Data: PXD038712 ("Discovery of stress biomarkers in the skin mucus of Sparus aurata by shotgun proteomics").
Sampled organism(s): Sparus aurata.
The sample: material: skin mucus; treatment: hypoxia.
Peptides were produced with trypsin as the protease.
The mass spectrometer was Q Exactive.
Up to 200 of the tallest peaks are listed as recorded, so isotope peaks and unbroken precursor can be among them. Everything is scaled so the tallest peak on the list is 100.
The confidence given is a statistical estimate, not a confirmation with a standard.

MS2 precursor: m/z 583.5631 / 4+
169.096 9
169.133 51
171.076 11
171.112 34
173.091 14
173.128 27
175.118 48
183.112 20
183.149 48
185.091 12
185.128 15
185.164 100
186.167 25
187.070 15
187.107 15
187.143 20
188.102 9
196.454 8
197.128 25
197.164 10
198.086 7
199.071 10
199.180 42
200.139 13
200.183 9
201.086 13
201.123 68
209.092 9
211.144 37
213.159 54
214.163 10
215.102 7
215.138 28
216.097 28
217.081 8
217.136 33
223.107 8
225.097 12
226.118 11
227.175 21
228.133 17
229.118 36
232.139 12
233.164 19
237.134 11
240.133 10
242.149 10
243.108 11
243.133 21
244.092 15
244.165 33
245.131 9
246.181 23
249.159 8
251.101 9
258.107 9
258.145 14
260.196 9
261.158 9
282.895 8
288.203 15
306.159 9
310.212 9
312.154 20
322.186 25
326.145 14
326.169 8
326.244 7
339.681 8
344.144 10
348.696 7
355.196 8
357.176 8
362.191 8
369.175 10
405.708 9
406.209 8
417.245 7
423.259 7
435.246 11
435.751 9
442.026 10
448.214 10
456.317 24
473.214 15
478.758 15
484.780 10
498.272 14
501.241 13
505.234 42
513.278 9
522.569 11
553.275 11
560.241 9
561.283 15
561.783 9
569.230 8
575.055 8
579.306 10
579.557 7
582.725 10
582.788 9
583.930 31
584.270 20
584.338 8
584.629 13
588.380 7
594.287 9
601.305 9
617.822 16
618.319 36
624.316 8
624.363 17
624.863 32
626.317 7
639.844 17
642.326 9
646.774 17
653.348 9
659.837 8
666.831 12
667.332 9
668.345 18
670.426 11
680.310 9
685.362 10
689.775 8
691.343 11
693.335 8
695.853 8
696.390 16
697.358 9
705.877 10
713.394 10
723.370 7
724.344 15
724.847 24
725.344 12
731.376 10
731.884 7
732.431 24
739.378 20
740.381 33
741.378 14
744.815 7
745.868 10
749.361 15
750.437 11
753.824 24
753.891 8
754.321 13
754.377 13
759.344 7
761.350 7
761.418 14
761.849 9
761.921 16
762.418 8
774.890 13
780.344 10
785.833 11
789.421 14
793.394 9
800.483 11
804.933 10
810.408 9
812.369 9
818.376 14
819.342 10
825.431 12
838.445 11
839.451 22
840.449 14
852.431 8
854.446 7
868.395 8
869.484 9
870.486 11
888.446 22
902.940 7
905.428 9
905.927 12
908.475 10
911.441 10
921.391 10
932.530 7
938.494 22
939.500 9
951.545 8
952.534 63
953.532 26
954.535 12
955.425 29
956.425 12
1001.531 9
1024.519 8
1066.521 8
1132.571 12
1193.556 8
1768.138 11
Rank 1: KISQEHSPVDLEVHFEPLVK (90%)
Modified residues: none; Molecular formula: C106H167N27O32; Theoretical neutral mass: 2330.2270 Da; Precursor mass error: -1.6 ppm; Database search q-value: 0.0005; From protein: Protein phosphatase 2, regulatory subunit A, beta b (PPP2R1B, A0A671WF64); Position in protein: 161-180; Protein's organism: Sparus aurata
Identified fragments: 246.181 [y2]; 456.317 [y4]; 732.431 [y6]; 869.484 [y7]; 435.246 [y7++]; 484.780 [y8++]; 761.418 [y13++]; 804.933 [y14++]; 668.345 [y17+++]; 697.358 [y18+++]; 723.370 [b6]; 362.191 [b6++]; 810.408 [b7]; 405.708 [b7++]; 561.283 [b10++]; 617.822 [b11++]; 579.306 [p-NH3++++]; 406.209 [b7++ iso1]; 435.751 [y7++ iso1]; 561.783 [b10++ iso1]; 579.557 [p-NH3++++ iso1]; 761.921 [y13++ iso1]; 762.418 [y13++ iso2]
Probable second peptide in the scan: LVLVNAMYLK, charge 2, m/z 582.35; its peaks: 213.159 [b2]; 260.196 [y2]; 326.244 [b3]; 423.259 [y3]; 739.378 [y6]; 838.445 [y7]